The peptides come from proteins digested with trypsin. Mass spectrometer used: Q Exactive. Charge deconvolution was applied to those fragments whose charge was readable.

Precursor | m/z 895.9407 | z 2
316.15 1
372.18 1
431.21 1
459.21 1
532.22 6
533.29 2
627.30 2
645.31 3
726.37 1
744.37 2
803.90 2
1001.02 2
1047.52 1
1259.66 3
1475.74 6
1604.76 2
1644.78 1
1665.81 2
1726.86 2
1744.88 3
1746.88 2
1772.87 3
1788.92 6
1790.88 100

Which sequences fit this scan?
SVETDIVVDHYKEEK [99%]

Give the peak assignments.
316.15 = b3; 532.22 = b5; 533.29 = y4; 627.30 = b6-H2O; 645.31 = b6; 726.37 = b7-H2O; 744.37 = b7; 1047.52 = y8; 1259.66 = y10; 1475.74 = y12; 1604.76 = y13; 1644.78 = b14; 1790.88 = precursor

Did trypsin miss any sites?
1, after K12.